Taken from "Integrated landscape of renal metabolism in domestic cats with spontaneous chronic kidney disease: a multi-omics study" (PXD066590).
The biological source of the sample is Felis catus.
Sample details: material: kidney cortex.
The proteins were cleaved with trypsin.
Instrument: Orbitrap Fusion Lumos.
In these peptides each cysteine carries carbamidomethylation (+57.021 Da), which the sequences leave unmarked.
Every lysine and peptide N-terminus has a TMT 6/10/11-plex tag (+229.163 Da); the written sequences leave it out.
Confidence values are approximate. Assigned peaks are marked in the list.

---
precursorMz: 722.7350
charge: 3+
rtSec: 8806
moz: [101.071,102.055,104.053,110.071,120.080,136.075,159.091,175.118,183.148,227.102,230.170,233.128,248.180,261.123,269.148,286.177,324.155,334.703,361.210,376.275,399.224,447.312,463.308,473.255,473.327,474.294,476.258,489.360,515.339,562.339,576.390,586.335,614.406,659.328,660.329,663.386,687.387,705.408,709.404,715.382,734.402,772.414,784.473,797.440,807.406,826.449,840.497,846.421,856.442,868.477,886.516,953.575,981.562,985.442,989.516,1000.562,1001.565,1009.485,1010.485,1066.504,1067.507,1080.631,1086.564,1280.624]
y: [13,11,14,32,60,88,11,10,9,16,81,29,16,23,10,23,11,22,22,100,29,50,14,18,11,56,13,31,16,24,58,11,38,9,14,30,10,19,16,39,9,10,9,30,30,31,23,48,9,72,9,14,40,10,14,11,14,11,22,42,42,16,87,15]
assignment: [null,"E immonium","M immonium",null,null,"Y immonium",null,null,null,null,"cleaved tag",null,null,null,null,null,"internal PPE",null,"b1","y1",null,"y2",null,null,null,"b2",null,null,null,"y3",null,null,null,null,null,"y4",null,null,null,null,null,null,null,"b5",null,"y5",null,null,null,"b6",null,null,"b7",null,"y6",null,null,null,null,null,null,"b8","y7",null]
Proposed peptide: MLPPEALVPYYTDAK
Assignment confidence: high, 99%
Other contenders: none in contention
Modified residues: only the fixed ones | Molecular formula: C96[13C]8H162N18[15N]2O27S | Calculated monoisotopic mass: 2165.1848 Da | Precursor mass error: -0.8 ppm | Bond coverage: 12 of 14 | Protein match: Large ribosomal subunit protein uL15m (MRPL15, A0ABI7Y5R3) | Residues: 204-218